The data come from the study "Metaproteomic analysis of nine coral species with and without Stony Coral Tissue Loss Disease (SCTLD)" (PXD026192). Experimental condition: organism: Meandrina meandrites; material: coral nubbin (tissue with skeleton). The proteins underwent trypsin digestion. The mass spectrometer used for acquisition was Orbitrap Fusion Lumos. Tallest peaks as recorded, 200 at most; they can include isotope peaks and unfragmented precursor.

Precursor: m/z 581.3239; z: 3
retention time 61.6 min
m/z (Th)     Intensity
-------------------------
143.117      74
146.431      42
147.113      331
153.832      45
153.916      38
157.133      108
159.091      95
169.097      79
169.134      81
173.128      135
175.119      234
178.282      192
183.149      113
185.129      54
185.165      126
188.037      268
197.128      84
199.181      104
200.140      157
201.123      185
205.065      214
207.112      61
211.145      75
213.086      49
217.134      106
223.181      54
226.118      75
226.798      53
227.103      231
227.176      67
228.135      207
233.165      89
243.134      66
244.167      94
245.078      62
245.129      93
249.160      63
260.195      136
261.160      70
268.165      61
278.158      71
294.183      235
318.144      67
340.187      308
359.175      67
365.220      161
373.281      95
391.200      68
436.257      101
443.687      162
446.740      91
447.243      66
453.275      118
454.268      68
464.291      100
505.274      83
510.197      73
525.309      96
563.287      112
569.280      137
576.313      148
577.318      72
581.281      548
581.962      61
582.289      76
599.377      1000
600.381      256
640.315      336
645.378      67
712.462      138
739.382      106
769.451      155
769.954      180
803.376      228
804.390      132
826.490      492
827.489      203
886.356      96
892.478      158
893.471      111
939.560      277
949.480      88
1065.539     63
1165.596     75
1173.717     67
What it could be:
- GM[+15.9949]PPVAAYLNIPEIIK 0.99
Modifications: oxidation on M2
Molecular formula: C81H132N18O22S
Precursor mass error: +0.8 ppm
Explained intensity: 44%
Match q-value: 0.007
Order not fixed by the main ion series: G1-M2, P3-A6, P12-E13
Fragment annotation:
y_5 599.377
y_7 826.490
b_7 640.315
y_1 147.113
internal IPE 340.187
y_5 isotope 600.381
internal PPV 294.183
b_8 803.376
b_2 205.065
y_7 isotope 827.489
y_14++ isotope 769.954
internal PPVA 365.220
y_14++ 769.451
b_7-CH4SO 576.313
y_6 712.462
b_6 569.280
y_2 260.195
b_8-CH4SO 739.382
internal PPVAA 436.257
y_3 373.281
b_6-CH4SO 505.274
b_7-CH4SO isotope 577.318
internal YLN 391.200
internal PVA 268.165